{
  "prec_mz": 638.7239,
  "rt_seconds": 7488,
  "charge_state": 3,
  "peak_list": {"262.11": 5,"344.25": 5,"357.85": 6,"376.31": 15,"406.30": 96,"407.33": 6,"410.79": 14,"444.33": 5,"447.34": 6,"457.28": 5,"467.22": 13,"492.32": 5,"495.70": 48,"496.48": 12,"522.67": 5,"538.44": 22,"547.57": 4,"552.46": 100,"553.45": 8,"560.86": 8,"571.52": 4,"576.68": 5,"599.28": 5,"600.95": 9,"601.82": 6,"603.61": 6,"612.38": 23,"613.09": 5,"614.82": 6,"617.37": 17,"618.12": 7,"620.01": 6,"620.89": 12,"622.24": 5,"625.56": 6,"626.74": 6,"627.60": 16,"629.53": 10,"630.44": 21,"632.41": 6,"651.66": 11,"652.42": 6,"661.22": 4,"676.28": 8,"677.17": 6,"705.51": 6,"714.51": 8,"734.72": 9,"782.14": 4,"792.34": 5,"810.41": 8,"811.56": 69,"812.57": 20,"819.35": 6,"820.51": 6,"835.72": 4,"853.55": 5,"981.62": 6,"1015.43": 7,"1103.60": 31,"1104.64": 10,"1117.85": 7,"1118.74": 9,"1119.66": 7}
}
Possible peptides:
* [+229.1629]-GLPDAHLGLPPGLAK[+229.1629]: very high, 99%
PTMs: a TMT 6/10/11-plex tag on the N-terminus and a TMT 6/10/11-plex tag on K15 | Monoisotopic mass: 1913.1504 Da | Share of listed intensity explained: 60% | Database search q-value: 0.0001
Peaks accounted for:
357.85,y(5)++
376.31,y(1)
406.30,y(6)++
410.79,b(6)++
447.34,y(2)
467.22,b(7)++
495.70,b(8)++
552.46,b(9)++
600.95,b(10)++
612.38,b(4)
617.37,y(4)
714.51,y(5)
734.72,b(13)++
811.56,y(6)
812.57,y(6) M+1
981.62,y(8)
1103.60,b(9)
1104.64,b(9) M+1

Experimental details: The specimen is from Homo sapiens. Enzyme: trypsin. Instrument: Orbitrap Fusion (fragmentation by CID). Fragment masses are of low resolution, good to about 0.5 m/z.